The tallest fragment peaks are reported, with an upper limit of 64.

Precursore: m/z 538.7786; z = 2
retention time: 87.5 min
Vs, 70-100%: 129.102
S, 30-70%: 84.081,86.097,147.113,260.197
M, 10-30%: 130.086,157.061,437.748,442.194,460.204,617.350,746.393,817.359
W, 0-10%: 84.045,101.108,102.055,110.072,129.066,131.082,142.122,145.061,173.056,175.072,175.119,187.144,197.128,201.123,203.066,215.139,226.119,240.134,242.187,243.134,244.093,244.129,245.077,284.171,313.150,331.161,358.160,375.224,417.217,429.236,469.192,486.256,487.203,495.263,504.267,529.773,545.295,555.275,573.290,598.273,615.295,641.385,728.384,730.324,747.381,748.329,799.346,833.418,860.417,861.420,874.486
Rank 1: SDKEIEDLK
Confidence in the match: firm
Modified residues: none
Chemical formula: C45H77N11O19
Monoisotopic mass: 1075.5397 Da
Bond coverage: 8 of 8
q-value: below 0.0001
Neutral mass: 1075.543 Da
Residues whose order the peaks leave open: none
Peak assignments: 84.045 [imm. E-H2O]; 84.081 [imm. K-NH3]; 86.097 [imm. L/I]; 101.108 [imm. K]; 102.055 [imm. E]; 129.102 [y1-H2O+]; 130.086 [y1-NH3+]; 147.113 [y1+]; 175.072 [a2+]; 203.066 [b2+]; 215.139 [internal EI-CO]; 242.187 [y2-H2O+]; 243.134 [internal EI]; 244.129 [internal DK]; 245.077 [internal ED]; 260.197 [y2+]; 313.150 [b3-H2O+]; 331.161 [b3+]; 358.160 [internal IED]; 375.224 [y3+]; 429.236 [y7-NH3++]; 437.748 [y7++]; 442.194 [b4-H2O+]; 460.204 [b4+]; 486.256 [y4-H2O+]; 487.203 [internal EIED]; 495.263 [y8++]; 504.267 [y4+]; 529.773 [prec-H2O++]; 545.295 [a5+]; 555.275 [b5-H2O+]; 573.290 [b5+]; 617.350 [y5+]; 728.384 [y6-H2O+]; 746.393 [y6+]; 799.346 [b7-H2O+]; 817.359 [b7+]; 874.486 [y7+]

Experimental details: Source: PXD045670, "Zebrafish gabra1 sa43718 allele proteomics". Sample origin: Danio rerio. Experimental condition: material: whole brain homogenate. Digested with trypsin. Instrument = Q Exactive.